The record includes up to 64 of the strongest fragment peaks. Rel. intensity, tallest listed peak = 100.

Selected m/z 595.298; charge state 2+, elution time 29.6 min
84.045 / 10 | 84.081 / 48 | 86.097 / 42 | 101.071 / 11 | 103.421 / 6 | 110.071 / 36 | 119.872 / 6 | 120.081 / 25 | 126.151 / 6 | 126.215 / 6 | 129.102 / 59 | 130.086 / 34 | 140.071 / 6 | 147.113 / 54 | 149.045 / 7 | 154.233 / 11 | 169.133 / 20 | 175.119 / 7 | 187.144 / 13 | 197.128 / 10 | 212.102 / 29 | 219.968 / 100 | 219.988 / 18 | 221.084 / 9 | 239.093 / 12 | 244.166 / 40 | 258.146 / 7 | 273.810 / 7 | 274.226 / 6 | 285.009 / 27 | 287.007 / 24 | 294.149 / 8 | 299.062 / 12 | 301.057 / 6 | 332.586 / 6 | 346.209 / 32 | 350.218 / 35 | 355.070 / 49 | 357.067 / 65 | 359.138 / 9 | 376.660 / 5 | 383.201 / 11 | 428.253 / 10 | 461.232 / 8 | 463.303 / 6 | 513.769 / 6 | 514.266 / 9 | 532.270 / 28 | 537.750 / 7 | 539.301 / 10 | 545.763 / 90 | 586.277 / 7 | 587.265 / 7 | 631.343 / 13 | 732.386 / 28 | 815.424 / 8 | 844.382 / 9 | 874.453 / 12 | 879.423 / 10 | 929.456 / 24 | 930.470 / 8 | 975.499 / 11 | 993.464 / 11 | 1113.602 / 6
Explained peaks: 147.113 [y1 +K], 346.209 [y3 +AQ], 461.232 [y4 +D], 532.270 [y5 +A], 631.343 [y6 +V], 732.386 [y7 +T], 879.423 [y8 +M[Oxidation]], 993.464 [y9 +N], 545.763 [y10^2+ +P], 197.128 [b2 +VP], 844.382 [b8], 129.102 [y1-H2O], 130.086 [y1-NH3], 258.146 [y2-NH3], 514.266 [y5-H2O], 815.424 [y8-CH4SO], 294.149 [b3-NH3], 169.133 [a2], 359.138 [internal-PNM[Oxidation]], 84.045 [imm Q-NH3], 84.081 [imm K-NH3], 101.071 [imm Q]
Peptide call: VPNM[Oxidation]TVADAQK
Est. probability: 0.99
Molecular formula: C49H84N14O18S; Monoisotopic mass: 1188.5809 Da; Explained intensity: 41%; Cleavages seen: 9 of 10; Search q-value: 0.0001; Protein's organism: Drosophila melanogaster; Precursor neutral mass: 1188.581 Da

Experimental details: The analysed material came from Drosophila melanogaster. The sample: material: flight muscle. The proteins had been digested by trypsin. Acquisition details: instrument Q Exactive HF, fragmentation HCD.